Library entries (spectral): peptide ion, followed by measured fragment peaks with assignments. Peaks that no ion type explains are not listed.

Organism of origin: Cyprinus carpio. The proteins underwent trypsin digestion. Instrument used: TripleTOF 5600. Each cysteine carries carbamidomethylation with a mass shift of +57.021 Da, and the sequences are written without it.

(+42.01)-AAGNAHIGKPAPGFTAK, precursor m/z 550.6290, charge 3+
mz[129.10]=28 = y1-H2O,mz[147.11]=9 = y1,mz[185.09]=13 = b2,mz[243.11]=9 = int(AGN),mz[319.20]=15 = y3
mz[356.16]=15 = b4,mz[380.17]=16 = int(GNAH),mz[394.72]=11 = y8^2,mz[427.20]=11 = b5,mz[602.33]=11 = y6-H2O
mz[620.34]=100 = y6,mz[691.38]=20 = y7,mz[788.43]=83 = y8,mz[973.54]=51 = y10,mz[1086.65]=15 = y11
mz[1294.73]=11 = y13,mz[1408.79]=11 = y14,mz[1465.79]=18 = y15,mz[1536.82]=32 = y16
Match probability: 99%